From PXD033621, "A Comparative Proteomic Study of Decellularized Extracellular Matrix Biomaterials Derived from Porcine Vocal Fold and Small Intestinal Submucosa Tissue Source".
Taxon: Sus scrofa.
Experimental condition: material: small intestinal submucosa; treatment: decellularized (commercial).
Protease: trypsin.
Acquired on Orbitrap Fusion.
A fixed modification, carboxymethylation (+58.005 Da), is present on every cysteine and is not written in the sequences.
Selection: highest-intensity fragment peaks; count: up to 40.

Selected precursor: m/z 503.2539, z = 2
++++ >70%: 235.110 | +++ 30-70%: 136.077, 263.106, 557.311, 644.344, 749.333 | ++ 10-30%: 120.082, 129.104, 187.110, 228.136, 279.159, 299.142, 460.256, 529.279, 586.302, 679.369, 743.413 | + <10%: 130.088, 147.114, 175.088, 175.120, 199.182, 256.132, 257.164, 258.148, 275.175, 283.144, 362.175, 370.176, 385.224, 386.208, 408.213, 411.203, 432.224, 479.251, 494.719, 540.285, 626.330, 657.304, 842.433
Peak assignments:
- y1 +K, 147.114
- y2 +Q, 275.175
- y4 +GQ, 460.256
- y5 +P, 557.311
- y5++, 279.159
- y6 +S, 644.344
- y7 +V, 743.413
- b2 +DF, 263.106
- b3 +V, 362.175
- y1-H2O, 129.104
- y1-NH3, 130.088
- y2-H2O, 257.164
- y2-NH3, 258.148
- y3-H2O, 385.224
- y3-NH3, 386.208
- y5-NH3, 540.285
- y6-H2O, 626.330
- a2, 235.110
- int VS, 187.110
- int PGQ, 283.144
- int SPGQ, 370.176
- int PGQQ, 411.203
- immonium F, 120.082
Sequence: DFVSPGQQK
Certainty: secure
Could also be: none
Modifications: none
Formula: C44H68N12O15
Intensity explained: 66%
Bonds covered: 6 of 8
Order not shown by the fragments: D1-F2, G6-Q7